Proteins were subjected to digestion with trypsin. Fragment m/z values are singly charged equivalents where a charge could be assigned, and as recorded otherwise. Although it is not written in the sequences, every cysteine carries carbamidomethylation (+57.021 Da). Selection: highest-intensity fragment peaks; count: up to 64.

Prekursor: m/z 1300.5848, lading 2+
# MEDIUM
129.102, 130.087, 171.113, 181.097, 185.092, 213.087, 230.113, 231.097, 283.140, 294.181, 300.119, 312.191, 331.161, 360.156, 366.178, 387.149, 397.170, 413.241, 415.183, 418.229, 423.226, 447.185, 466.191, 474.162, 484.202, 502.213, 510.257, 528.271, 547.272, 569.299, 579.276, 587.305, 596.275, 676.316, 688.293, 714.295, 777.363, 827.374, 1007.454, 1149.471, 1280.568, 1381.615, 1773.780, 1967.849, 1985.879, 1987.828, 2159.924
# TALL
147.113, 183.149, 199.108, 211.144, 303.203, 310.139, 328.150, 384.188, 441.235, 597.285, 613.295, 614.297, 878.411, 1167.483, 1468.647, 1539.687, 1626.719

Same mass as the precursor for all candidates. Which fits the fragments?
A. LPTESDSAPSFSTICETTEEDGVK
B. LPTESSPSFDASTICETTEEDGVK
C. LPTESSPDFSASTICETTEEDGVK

Option C: LPTESSPDFSASTICETTEEDGVK.

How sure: 0.99
Assignments:
y1	147.113
y3	303.203
y4	418.229
y5	547.272
y6	676.316
y7	777.363
y8	878.411
y9	1007.454
y10	1167.483
y11	1280.568
y12	1381.615
y13	1468.647
y14	1539.687
y15	1626.719
y16	1773.780
y18	1985.879
y20	2159.924
b2	211.144
b3	312.191
b4	441.235
b5	528.271
b8	827.374
y1-H2O	129.102
y1-NH3	130.087
y10-H2O	1149.471
y18-H2O	1967.849
b3-H2O	294.181
b4-H2O	423.226
b5-H2O	510.257
b6-H2O	597.285
a2	183.149
a4	413.241
int. PT-CO	171.113
int. PT-H2O	181.097
int. SP	185.092
int. PT	199.108
int. PD	213.087
int. TE	231.097
int. SPD	300.119
int. PTE-H2O	310.139
int. PTE	328.150
int. PDF	360.156
int. SSPD	387.149
int. PTES	415.183
int. SPDF	447.185
int. PTESS	502.213